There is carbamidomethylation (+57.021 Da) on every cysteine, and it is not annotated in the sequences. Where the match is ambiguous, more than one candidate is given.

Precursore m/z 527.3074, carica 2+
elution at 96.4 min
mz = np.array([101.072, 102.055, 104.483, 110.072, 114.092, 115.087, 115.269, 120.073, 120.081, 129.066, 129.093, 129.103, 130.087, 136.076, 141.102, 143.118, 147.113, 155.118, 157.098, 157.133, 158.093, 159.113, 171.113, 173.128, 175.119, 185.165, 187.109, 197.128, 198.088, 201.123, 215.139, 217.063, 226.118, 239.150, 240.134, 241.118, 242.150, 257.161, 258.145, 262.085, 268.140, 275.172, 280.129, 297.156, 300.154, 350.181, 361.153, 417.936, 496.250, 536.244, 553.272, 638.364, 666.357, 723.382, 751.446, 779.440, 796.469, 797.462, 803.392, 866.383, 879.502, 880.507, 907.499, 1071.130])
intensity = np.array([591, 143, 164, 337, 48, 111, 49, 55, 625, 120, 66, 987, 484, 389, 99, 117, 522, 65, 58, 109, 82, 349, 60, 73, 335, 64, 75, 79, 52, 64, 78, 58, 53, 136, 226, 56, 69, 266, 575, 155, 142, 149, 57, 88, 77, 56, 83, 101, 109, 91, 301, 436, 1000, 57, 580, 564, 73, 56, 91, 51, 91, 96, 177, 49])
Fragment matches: immonium Q 101.072, immonium E 102.055, y1-H2O 129.103, y1-NH3 130.087, y1 147.113, y2-H2O 257.161, y2-NH3 258.145, b2 268.140, y2 275.172, internal EGL 300.154, b3-NH3 350.181, b4 496.250, b5-NH3 536.244, b5 553.272, a6 638.364, b6 666.357, a7 751.446, b7 779.440, a8 879.502, a8 isotope 880.507, b8 907.499
Peptide: [Gln->pyro-Glu]-QRVEGLIQK (prob. 0.99)
Modifications: cyclisation to pyroglutamate on the N-terminus | Monoisotopic mass: 1052.5978 Da | Mass error: +2.3 ppm | Share of listed intensity explained: 59% | Bonds covered: 6 of 8 | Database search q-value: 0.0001 | Measured neutral mass: 1052.600 Da | Residues whose order the peaks leave open: Q1-R2, V3-E4

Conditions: Sample origin: Bordetella bronchiseptica. Sample details: material: cells; medium: Stainer-Scholte medium. Peptides were produced with trypsin as the protease. MS used: Q Exactive.